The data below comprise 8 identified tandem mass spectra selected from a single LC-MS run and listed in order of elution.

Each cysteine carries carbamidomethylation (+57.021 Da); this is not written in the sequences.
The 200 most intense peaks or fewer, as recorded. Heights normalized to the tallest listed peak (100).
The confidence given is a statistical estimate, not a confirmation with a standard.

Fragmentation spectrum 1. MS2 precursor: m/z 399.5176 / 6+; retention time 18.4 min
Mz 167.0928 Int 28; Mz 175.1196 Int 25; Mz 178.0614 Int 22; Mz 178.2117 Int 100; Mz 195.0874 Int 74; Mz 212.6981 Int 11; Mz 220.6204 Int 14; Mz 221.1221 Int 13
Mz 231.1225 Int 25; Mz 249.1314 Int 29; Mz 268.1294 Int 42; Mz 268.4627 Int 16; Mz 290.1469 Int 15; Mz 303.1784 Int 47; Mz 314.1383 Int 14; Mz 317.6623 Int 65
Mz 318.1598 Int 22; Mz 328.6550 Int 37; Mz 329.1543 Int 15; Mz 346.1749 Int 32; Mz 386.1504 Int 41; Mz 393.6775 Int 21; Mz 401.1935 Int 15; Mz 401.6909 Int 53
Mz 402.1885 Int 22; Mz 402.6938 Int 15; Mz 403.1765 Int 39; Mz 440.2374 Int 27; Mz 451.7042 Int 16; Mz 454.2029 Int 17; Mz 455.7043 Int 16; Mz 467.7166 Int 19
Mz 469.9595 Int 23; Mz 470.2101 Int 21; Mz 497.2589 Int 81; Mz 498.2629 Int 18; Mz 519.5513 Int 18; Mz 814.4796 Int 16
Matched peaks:
internal-GH-CO 167.0928
y1 175.1196
internal-GH 195.0874
y3++ 220.6204
y4++ 249.1314
y2 303.1784
y5++ 317.6623
y6++ 346.1749
b3-NH3 386.1504
y7-NH3++ 401.6909
y7-NH3++ isotope 402.1885
y7-NH3++ 2nd isotope 402.6938
b3 403.1765
y3 440.2374
y8++ 467.7166
y4 497.2589
y4 isotope 498.2629
Sequence: KCNLGHGHKHECDQGHGHQR
Confidence: 90%
Chemical formula: C95H146N40O30S2; Backbone bonds with an ion: 8 of 19; Source protein: Cystatin kininogen-type domain-containing protein (KNG1, G7MK69); Location: 438-457; Neutral mass: 2391.062 Da

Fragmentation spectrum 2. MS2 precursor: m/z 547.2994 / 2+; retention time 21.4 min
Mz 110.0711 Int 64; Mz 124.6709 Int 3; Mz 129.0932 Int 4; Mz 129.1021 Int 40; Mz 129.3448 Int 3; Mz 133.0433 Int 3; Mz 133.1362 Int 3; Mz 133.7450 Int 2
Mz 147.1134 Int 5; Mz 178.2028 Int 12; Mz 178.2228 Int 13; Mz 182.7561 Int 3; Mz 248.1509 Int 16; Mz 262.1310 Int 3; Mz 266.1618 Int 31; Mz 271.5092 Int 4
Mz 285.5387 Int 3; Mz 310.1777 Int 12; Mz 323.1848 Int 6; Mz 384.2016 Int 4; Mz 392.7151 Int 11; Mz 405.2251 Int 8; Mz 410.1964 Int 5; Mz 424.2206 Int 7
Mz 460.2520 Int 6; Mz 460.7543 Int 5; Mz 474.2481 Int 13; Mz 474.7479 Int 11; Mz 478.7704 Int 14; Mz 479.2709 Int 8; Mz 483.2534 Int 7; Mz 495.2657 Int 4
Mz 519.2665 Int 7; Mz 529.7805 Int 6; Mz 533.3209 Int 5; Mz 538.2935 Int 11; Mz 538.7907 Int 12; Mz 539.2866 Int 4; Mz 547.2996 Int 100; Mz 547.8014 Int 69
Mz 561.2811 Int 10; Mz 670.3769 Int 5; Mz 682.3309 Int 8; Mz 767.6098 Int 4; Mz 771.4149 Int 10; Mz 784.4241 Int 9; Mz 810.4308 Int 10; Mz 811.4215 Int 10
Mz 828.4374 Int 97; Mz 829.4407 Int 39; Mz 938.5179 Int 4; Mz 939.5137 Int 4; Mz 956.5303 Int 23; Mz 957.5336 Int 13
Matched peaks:
imm(H) 110.0711
y1-H2O 129.1021
y1 147.1134
b2-H2O 248.1509
b2 266.1618
y2 310.1777
b3 323.1848
b7-NH3++ 384.2016
b7++ 392.7151
internal-GPLH 405.2251
y3 424.2206
b8++ 474.2481
b8++ isotope 474.7479
y8++ 478.7704
y8++ isotope 479.2709
b5 533.3209
prec-H2O++ 538.2935
prec-NH3++ 538.7907
prec++ 547.2996
prec++ isotope 547.8014
y4 561.2811
b6 670.3769
y6 771.4149
b7 784.4241
y7 828.4374
y7 isotope 829.4407
y8-NH3 939.5137
y8 956.5303
y8 isotope 957.5336
Sequence: HKGPLHNYK
Confidence: 99%
Chemical formula: C50H76N16O12; Backbone bonds with an ion: 7 of 8; Neutral mass: 1092.584 Da

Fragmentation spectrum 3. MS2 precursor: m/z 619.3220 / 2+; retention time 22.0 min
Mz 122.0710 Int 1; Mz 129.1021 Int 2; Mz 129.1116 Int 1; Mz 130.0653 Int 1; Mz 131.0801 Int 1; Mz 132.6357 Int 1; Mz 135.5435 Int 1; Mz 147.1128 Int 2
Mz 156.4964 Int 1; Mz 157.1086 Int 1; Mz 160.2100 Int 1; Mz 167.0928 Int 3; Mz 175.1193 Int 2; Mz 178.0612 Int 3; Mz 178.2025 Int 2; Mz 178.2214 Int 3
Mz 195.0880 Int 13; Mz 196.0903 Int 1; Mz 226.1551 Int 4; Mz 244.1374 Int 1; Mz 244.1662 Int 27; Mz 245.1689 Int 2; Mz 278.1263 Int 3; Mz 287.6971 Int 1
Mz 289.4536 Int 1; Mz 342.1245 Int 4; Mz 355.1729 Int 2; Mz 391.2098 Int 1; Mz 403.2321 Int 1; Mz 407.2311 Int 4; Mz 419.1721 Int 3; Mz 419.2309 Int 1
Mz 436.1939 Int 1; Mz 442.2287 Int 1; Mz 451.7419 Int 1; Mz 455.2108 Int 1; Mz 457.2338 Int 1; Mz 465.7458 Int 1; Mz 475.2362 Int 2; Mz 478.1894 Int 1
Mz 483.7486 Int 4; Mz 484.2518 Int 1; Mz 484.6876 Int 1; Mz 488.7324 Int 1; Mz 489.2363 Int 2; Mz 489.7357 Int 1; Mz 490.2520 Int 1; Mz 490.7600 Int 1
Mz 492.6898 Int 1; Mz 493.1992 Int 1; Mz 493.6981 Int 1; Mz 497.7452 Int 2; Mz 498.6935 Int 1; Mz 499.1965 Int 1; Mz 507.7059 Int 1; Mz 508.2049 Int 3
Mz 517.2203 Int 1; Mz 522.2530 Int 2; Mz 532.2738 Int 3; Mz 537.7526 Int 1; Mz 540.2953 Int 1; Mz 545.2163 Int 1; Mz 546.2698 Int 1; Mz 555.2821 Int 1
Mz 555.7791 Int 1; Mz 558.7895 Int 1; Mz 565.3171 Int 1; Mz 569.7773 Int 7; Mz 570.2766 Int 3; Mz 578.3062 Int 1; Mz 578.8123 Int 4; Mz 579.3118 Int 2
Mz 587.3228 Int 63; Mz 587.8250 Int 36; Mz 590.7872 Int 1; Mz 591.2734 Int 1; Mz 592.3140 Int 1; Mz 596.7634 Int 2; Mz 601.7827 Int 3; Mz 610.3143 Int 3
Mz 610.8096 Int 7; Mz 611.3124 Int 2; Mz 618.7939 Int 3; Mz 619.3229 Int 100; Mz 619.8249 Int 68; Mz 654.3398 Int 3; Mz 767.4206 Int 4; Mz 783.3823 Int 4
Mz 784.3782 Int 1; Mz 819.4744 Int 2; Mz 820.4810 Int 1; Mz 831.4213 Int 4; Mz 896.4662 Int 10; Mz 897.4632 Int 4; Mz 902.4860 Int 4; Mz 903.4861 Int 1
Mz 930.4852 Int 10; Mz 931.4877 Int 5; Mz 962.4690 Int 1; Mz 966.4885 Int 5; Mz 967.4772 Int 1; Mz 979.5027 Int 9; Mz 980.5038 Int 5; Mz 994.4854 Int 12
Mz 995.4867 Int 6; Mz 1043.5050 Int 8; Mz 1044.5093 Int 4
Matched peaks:
y1-H2O 129.1021
a1 129.1116
y1 147.1128
y2-H2O 226.1551
y2 244.1662
y2 isotope 245.1689
b3-CH4SO 355.1729
y3 407.2311
b3 419.1721
b8-H2O++ 488.7324
b8-NH3++ 489.2363
b8-NH3++ isotope 489.7357
b8++ 497.7452
y9-H2O++ 532.2738
b9-NH3++ 537.7526
b9++ 546.2698
prec-CH4SO++ 587.3228
prec-CH4SO++ isotope 587.8250
y5 592.3140
prec-H2O++ 610.3143
prec-NH3++ 610.8096
prec-NH3++ isotope 611.3124
prec++ 619.3229
prec++ isotope 619.8249
b7-CH4SO 767.4206
y7 819.4744
y7 isotope 820.4810
b7 831.4213
b8-CH4SO 930.4852
b8-CH4SO isotope 931.4877
a8 966.4885
b8 994.4854
b8 isotope 995.4867
Sequence: RM[Oxidation]DKVGQYPK
Confidence: 99%
Chemical formula: C53H88N16O16S; Backbone bonds with an ion: 5 of 9; Neutral mass: 1236.629 Da
Another precursor seems to contribute: GHM[Oxidation]LENHVER/2 at m/z 619.29, with y1 175.1193, b2 195.0880, b3 342.1245, y3 403.2321, b4 455.2108, y4 540.2953, y6 783.3823, y7 896.4662, y8 1043.5050

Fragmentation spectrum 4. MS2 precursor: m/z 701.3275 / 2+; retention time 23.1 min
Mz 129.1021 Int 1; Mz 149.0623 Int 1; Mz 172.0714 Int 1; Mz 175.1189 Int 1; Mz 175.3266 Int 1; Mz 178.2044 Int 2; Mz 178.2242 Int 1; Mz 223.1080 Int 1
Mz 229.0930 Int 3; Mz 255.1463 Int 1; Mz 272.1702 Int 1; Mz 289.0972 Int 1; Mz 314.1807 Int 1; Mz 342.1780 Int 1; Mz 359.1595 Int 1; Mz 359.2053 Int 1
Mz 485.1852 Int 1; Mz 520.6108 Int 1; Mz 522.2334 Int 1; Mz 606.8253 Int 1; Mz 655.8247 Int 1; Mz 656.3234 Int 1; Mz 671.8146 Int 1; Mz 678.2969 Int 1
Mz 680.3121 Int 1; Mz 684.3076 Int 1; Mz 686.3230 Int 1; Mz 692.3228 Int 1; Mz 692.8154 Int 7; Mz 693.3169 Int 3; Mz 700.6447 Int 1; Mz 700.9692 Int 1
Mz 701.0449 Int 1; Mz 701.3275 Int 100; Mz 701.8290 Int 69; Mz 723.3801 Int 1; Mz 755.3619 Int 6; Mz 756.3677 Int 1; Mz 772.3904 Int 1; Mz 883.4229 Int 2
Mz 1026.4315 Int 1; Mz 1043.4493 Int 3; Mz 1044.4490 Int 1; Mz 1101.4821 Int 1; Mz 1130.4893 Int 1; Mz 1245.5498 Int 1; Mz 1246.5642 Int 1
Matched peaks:
b2 172.0714
y1 175.1189
b3 229.0930
y2-NH3 255.1463
y2 272.1702
internal-CQ 289.0972
a4 314.1807
b4 342.1780
y3 359.2053
b5-NH3 485.1852
b9++ 522.2334
prec-H2O++ 692.3228
prec-NH3++ 692.8154
prec-NH3++ isotope 693.3169
prec++ 701.3275
prec++ isotope 701.8290
y6-NH3 755.3619
y6-NH3 isotope 756.3677
y6 772.3904
y7-NH3 883.4229
b9-NH3 1026.4315
b9 1043.4493
b9 isotope 1044.4490
b10 1130.4893
Sequence: NGGLCQPCRSPR
Confidence: 99%
Chemical formula: C54H92N22O18S2; Backbone bonds with an ion: 7 of 11; Neutral mass: 1400.640 Da

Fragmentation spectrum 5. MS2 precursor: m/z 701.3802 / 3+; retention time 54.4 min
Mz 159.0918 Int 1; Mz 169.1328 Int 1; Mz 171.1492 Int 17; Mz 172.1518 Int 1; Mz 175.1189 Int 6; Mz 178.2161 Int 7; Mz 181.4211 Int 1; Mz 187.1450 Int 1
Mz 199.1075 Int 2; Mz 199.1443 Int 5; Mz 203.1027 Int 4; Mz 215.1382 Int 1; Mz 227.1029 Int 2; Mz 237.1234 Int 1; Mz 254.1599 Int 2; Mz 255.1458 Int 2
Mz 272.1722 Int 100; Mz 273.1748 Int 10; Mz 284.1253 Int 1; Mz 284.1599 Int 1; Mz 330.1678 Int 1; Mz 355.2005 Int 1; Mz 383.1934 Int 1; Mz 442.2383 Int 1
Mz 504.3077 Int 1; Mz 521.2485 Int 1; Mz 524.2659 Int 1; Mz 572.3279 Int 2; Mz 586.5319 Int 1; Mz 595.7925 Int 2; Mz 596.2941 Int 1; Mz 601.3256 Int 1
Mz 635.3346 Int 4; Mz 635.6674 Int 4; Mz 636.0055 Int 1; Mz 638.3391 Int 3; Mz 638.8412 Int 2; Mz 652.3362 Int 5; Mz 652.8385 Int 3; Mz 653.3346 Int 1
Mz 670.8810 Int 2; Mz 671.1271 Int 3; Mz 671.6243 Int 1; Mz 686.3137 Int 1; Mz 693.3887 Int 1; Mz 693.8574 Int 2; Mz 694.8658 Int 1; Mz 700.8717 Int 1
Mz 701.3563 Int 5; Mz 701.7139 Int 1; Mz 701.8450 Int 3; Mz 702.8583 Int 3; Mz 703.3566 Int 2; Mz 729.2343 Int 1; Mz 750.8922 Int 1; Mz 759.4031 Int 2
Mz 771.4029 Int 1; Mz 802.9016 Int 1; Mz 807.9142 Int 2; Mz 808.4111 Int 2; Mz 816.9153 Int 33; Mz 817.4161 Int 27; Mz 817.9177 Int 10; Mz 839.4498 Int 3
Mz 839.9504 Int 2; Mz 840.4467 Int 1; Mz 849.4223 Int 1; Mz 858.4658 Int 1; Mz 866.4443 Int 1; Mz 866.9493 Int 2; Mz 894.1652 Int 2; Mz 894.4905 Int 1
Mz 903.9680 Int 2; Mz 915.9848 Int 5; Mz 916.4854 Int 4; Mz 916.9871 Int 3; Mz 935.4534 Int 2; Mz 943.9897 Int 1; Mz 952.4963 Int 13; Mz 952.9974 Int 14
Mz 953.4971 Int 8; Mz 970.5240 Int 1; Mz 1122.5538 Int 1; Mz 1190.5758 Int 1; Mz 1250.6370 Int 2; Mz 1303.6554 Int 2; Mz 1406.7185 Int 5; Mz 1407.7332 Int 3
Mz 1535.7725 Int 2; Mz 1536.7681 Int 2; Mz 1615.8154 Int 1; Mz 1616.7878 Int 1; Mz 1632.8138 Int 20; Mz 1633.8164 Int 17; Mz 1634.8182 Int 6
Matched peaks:
a2 171.1492
a2 isotope 172.1518
y1 175.1189
internal-IT-CO 187.1450
internal-PE-CO 199.1075
b2 199.1443
internal-IT 215.1382
internal-PE 227.1029
y2-H2O 254.1599
y2-NH3 255.1458
y2 272.1722
y2 isotope 273.1748
internal-PEG 284.1253
internal-TLD 330.1678
internal-VPEG 383.1934
y5 601.3256
y17+++ 635.3346
y17+++ isotope 635.6674
y17+++ 2nd isotope 636.0055
y15++ 839.4498
y15++ isotope 839.9504
y15++ 2nd isotope 840.4467
y8 858.4658
y16++ 903.9680
b17++ 915.9848
b17++ isotope 916.4854
b17++ 2nd isotope 916.9871
y17-NH3++ 943.9897
y17++ 952.4963
y17++ isotope 952.9974
y17++ 2nd isotope 953.4971
Sequence: VVPEGVKRESYSGITLDPR
Confidence: 90%
Chemical formula: C92H152N26O30; Backbone bonds with an ion: 7 of 18; Neutral mass: 2101.119 Da

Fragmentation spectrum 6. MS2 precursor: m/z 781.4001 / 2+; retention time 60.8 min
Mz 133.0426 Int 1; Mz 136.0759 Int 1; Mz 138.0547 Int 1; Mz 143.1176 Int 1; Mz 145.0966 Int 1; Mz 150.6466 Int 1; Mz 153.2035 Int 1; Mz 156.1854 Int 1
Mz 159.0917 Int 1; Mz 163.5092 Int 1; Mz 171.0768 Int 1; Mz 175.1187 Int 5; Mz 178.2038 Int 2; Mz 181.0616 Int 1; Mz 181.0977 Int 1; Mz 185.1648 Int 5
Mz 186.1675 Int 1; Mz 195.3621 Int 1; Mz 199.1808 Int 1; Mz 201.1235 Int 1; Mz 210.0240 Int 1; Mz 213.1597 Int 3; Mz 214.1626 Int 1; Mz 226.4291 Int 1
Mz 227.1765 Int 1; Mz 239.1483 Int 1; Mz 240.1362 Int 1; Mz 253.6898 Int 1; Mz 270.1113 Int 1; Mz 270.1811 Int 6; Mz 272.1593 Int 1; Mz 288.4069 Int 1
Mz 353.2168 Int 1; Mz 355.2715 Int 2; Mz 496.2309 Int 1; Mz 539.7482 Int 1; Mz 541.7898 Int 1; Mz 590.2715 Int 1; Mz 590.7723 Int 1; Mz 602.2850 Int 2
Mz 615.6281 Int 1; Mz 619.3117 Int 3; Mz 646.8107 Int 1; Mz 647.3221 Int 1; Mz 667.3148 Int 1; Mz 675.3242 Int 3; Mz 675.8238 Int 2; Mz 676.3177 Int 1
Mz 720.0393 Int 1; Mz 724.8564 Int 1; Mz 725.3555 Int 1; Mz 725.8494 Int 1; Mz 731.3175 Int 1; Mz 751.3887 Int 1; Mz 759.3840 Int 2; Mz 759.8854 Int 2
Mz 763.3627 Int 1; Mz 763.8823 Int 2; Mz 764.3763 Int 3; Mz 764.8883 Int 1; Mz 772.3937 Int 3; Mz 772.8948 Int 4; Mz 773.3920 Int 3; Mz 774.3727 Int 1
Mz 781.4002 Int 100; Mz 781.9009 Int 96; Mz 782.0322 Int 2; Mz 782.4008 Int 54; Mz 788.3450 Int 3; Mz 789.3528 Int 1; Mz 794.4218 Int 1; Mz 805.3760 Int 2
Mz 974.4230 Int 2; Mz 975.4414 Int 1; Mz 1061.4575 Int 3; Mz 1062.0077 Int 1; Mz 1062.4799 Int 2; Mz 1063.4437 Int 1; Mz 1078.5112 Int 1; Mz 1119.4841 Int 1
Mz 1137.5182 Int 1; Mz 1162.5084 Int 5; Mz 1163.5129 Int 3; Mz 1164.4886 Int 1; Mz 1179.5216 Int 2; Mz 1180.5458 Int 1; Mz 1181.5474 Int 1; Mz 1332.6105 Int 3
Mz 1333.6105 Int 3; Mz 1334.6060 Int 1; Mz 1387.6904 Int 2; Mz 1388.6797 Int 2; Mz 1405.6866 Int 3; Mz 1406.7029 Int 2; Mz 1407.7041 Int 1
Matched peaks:
imm(C(cam)) 133.0426
imm(W) 159.0917
y1 175.1187
a2 185.1648
a2 isotope 186.1675
b2 213.1597
b2 isotope 214.1626
b3 270.1811
internal-GIT 272.1593
y8++ 496.2309
y9++ 539.7482
y10++ 590.2715
y10++ isotope 590.7723
y5-NH3 602.2850
y5 619.3117
y11++ 646.8107
y12++ 675.3242
y12++ isotope 675.8238
y13++ 724.8564
y13++ isotope 725.3555
y6-NH3 731.3175
prec-H2O++ 772.3937
prec-NH3++ 772.8948
prec-NH3++ isotope 773.3920
prec++ 781.4002
prec++ isotope 781.9009
prec++ 2nd isotope 782.4008
y7-NH3 788.3450
y7-NH3 isotope 789.3528
y7 805.3760
y8-NH3 974.4230
y9-NH3 1061.4575
y10-NH3 1162.5084
y10-NH3 isotope 1163.5129
y10 1179.5216
y12-NH3 1332.6105
y12-NH3 isotope 1333.6105
y12-NH3 2nd isotope 1334.6060
b13 1387.6904
Sequence: LVGITSWGEGCARR
Confidence: 99%
Chemical formula: C66H108N22O20S; Backbone bonds with an ion: 9 of 13; Neutral mass: 1560.786 Da

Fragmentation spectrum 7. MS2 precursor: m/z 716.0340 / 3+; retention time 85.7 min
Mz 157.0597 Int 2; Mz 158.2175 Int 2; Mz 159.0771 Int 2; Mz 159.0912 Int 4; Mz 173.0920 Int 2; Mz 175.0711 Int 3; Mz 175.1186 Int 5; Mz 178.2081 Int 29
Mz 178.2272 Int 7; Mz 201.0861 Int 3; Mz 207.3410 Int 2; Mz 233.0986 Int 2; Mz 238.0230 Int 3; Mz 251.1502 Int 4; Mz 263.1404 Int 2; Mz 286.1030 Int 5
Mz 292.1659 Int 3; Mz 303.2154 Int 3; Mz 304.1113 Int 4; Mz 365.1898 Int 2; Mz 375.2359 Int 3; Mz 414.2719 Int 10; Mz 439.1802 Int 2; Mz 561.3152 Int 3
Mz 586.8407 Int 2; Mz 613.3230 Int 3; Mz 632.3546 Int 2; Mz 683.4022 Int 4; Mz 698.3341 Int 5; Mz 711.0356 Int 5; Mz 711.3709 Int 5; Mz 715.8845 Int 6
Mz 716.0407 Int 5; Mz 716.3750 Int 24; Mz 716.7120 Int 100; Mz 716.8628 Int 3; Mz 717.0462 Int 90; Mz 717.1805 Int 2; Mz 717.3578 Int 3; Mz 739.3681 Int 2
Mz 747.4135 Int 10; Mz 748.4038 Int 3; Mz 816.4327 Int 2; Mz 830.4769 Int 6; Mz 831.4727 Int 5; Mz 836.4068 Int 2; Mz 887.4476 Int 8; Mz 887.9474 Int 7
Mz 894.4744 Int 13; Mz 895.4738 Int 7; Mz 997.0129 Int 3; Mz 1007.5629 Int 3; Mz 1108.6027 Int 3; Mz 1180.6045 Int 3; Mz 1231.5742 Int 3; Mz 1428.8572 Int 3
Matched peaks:
b2-H2O 157.0597
imm(W) 159.0912
b2 175.0711
b3-H2O 286.1030
b3 304.1113
y4 414.2719
y5 561.3152
y7 747.4135
y8-CH4SO 830.4769
y8-CH4SO isotope 831.4727
y8 894.4744
y8 isotope 895.4738
y9 1007.5629
y10 1108.6027
Sequence: SSEYKWKETLFSVM[Oxidation]PGLK
Confidence: 90%
Chemical formula: C99H152N22O29S; Backbone bonds with an ion: 8 of 17; Neutral mass: 2145.080 Da

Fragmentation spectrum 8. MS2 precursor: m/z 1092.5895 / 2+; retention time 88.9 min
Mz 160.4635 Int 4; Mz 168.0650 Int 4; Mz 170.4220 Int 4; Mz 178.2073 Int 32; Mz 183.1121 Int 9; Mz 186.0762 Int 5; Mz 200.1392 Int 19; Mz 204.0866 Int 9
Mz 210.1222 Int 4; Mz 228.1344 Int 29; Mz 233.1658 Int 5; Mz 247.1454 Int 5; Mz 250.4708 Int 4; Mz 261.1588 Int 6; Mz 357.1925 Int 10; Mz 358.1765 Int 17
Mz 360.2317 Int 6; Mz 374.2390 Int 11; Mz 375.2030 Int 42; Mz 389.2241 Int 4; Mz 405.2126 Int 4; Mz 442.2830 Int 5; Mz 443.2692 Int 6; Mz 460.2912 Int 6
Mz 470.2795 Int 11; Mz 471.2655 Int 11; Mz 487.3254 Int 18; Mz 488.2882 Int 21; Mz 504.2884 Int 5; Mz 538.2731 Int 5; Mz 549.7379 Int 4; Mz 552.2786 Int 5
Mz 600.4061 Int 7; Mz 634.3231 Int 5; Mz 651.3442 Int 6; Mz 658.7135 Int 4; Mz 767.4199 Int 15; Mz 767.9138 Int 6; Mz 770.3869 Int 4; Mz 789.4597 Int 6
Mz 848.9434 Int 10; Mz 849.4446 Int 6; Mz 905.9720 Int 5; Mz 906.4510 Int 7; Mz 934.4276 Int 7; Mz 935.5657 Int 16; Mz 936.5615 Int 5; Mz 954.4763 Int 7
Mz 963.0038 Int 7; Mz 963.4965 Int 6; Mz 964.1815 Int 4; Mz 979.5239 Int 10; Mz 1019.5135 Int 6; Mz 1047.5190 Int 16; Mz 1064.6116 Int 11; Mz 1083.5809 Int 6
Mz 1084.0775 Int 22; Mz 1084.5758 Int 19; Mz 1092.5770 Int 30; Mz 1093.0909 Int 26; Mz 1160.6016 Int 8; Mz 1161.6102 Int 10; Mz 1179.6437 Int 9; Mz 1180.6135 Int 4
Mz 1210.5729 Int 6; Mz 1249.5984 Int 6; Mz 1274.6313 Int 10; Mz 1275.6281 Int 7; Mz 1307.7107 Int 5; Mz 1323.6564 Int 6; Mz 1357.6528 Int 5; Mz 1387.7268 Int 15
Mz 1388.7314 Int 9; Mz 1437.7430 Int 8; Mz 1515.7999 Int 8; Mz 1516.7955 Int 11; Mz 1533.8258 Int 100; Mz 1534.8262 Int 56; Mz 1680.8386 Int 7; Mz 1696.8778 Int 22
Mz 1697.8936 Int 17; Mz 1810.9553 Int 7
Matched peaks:
a2 200.1392
b2-H2O 210.1222
b2 228.1344
internal-FL-CO 233.1658
internal-VF 247.1454
internal-FL 261.1588
b3-H2O 357.1925
b3-NH3 358.1765
y3 374.2390
b3 375.2030
a4 460.2912
b4-H2O 470.2795
b4-NH3 471.2655
y4 487.3254
b4 488.2882
b9-NH3++ 552.2786
y5 600.4061
b5-NH3 634.3231
b5 651.3442
y13++ 767.4199
y14++ 848.9434
y14++ isotope 849.4446
b15++ 905.9720
y8 935.5657
y8 isotope 936.5615
b16-NH3++ 954.4763
b16++ 963.0038
y9 1064.6116
prec-H2O++ 1083.5809
prec-NH3++ 1084.0775
prec-NH3++ isotope 1084.5758
y10-H2O 1161.6102
y10 1179.6437
b10 1249.5984
y11 1307.7107
y13-H2O 1515.7999
y13-NH3 1516.7955
y13 1533.8258
y13 isotope 1534.8262
b14-NH3 1680.8386
y14 1696.8778
y14 isotope 1697.8936
b15 1810.9553
Sequence: QVFLYPEKDEPTHILNIK
Confidence: 99%
Chemical formula: C102H158N24O29; Backbone bonds with an ion: 12 of 17; Neutral mass: 2183.164 Da

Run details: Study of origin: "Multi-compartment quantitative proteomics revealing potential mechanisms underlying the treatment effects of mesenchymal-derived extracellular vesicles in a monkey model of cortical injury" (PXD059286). The sample was sourced from Macaca mulatta. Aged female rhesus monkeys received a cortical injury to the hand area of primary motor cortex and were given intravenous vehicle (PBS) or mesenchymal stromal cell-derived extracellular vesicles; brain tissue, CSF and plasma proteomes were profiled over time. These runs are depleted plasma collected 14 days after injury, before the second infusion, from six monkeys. Sample details: material: depleted plasma; health: cortical injury of primary motor cortex; time: 14 days after injury (before second infusion). The protein sample was treated with trypsin for digestion. Fragment spectra were generated by HCD and measured on Orbitrap Fusion Lumos.